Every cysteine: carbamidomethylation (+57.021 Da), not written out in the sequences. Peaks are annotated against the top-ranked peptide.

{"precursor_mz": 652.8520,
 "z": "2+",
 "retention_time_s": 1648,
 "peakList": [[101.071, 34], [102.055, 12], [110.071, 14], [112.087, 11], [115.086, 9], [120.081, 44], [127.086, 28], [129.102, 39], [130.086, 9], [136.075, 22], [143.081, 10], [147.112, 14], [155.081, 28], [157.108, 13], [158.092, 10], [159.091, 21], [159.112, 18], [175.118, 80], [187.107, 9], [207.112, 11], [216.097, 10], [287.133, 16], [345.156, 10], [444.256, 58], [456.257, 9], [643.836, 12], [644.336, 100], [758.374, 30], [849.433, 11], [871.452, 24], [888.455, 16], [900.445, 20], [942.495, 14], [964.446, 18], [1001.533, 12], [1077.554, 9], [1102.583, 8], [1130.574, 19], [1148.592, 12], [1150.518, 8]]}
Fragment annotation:
- y1, 175.118
- y7, 849.433
- y9, 1077.554
- y10, 1148.592
- b4, 456.257
- b6, 644.336
- b8, 888.455
- b9, 1001.533
- b10, 1130.574
- y1-H2O, 157.108
- y1-NH3, 158.092
- y2-NH3, 287.133
- a10, 1102.583
- p-H2O^2+, 643.836
- imm(E), 102.055
- imm(R-NH3), 112.087
- imm(F), 120.081
ID: RAVETSPFLER
Confidence: confident, 99%
Other contenders: -
Mods: none; Calculated monoisotopic mass: 1303.6884 Da; Explained intensity: 46%; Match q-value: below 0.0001; Observed mass: 1303.689 Da

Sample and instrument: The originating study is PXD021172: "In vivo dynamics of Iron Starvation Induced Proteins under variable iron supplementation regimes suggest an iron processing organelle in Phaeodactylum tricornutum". Species sampled: Phaeodactylum tricornutum. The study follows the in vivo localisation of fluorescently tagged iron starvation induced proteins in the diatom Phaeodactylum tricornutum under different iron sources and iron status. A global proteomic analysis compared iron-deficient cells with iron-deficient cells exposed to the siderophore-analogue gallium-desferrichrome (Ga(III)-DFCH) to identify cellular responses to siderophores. The sample: material: cells. Enzymatic digestion was performed using trypsin. Analysis was carried out on Q Exactive Plus.